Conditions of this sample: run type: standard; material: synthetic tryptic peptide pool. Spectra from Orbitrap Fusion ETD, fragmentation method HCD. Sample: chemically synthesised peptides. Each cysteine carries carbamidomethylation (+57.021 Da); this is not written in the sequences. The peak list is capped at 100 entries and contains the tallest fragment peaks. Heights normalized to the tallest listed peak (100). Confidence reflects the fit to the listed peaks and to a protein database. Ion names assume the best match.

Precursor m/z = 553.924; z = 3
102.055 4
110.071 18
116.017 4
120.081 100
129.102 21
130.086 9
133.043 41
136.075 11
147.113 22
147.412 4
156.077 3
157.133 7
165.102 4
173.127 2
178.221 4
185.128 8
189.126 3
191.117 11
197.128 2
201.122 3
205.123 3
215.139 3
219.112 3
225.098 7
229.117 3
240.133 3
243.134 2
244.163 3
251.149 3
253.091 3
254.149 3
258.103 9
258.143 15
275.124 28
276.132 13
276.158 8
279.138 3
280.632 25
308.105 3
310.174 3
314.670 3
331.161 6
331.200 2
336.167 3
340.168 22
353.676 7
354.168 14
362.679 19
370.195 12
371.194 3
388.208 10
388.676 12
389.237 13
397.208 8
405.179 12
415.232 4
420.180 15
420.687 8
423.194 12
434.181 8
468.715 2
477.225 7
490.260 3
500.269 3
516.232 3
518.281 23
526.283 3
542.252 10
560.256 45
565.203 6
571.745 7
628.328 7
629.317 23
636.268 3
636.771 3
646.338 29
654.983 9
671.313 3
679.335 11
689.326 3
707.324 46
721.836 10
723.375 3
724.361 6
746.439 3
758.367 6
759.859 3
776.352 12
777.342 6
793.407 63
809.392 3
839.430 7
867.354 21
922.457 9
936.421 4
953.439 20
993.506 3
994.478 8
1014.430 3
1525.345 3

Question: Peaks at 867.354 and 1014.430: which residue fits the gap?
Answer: The residue mass of phenylalanine (F) is 147.068, which matches the gap of 147.076.

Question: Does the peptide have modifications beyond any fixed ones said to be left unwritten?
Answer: No reportable modification.

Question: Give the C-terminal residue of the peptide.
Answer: K, lysine.

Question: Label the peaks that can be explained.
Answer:
y1 +K: 147.113
y2 +E: 276.158
y3 +I: 389.237
y4 +E: 518.281
y5 +Q: 646.338
y6 +F: 793.407
y6^2+: 397.208
y7 +C: 953.439
y7^2+: 477.225
b2 +HH: 275.124
b3 +I: 388.208
b5 +GD: 560.256
b5^2+: 280.632
b6 +F: 707.324
b6^2+: 354.168
b7 +C: 867.354
b7^2+: 434.181
b8 +F: 1014.430
b9^2+ +Q: 571.745
b10^2+ +E: 636.268
y1-H2O: 129.102
y1-NH3: 130.086
y2-H2O: 258.143
y4-H2O: 500.269
y5-H2O: 628.328
y5-NH3: 629.317
y5-H2O^2+: 314.670
b3-H2O: 370.195
a6: 679.335
EI-CO internal: 215.139
EI internal: 243.134
HI internal: 251.149
QE internal: 258.103
FQ internal: 276.132
FC internal: 308.105
QEI internal: 371.194
FQE internal: 405.179
HIGD internal: 423.194
CFQE internal: 565.203
Imm-E: 102.055
Imm-H: 110.071
Imm-F: 120.081
Imm-C(cam): 133.043
b10^2+ 13C: 636.771

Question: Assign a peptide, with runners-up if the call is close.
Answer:
1. HHIGDFCFQEIEK - 99%

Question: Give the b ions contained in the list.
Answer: b2, b3, b5, b6, b7, b8, b9 and b10.